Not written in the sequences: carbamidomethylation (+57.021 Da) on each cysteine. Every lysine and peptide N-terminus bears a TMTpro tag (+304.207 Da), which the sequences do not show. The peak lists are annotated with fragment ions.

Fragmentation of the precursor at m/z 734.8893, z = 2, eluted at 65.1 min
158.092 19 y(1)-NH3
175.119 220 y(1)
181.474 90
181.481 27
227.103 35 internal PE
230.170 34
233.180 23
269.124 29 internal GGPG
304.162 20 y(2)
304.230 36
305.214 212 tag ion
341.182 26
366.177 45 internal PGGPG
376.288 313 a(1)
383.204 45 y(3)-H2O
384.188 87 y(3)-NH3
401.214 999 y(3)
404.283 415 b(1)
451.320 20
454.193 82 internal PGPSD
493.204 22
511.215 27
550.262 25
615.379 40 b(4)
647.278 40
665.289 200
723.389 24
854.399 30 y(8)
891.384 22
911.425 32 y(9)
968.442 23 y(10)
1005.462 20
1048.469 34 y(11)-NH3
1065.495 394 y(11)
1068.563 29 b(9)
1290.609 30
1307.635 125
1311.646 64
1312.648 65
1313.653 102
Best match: VPGGPGPSDPER, 99%
Molecular formula: C57[13C]7H102N16[15N]2O21; Calculated monoisotopic mass: 1467.7642 Da; Cleavages seen: 7 of 11; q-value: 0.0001; Taxon: Mus musculus; Precursor neutral mass: 1467.764 Da; Order not fixed by the main ion series: P5-D9

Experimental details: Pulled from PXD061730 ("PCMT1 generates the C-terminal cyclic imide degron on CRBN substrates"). Species listed for the study: Homo sapiens and Mus musculus. Urea lysis, reduction and alkylation, methanol-chloroform precipitation, Lys-C/trypsin digestion, TMTpro 16-plex labelling, high-pH reverse-phase fractionation into 20 pooled fractions, LC-MS/MS on an Orbitrap Eclipse. The sample: run type: fraction series; material: hippocampus; tmt channels: wild type and Crbn knockout mice (4 each); fraction: 14. Protease for the digest: trypsin. Fragmentation was carried out by HCD, with Orbitrap Eclipse as the instrument.